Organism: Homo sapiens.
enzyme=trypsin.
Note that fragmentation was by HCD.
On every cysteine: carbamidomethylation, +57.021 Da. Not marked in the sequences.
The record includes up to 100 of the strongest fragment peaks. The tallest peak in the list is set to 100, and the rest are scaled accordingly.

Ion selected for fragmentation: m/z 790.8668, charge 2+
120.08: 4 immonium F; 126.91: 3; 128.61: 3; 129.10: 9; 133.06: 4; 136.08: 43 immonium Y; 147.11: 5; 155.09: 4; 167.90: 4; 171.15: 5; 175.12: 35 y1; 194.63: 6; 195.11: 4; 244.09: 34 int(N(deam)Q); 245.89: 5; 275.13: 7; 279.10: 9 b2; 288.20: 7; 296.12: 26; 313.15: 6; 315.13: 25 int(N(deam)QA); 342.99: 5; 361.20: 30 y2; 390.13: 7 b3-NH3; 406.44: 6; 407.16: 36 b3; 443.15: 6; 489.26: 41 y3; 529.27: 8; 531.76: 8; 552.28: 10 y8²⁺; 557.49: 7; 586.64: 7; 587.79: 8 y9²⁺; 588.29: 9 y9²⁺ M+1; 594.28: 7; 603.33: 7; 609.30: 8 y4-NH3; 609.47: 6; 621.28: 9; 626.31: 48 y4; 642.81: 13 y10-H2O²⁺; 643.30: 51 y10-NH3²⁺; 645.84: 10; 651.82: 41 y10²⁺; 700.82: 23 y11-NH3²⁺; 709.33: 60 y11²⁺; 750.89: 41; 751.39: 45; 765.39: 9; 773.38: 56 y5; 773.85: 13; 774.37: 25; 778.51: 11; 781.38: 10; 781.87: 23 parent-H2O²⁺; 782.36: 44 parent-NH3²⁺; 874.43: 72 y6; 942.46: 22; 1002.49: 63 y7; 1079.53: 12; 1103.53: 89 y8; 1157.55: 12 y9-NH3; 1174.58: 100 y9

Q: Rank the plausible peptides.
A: YN(deam)QATQTFHQWR - very high

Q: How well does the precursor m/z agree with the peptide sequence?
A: The calculated m/z comes out at 790.8657, for an error of +1.4 ppm.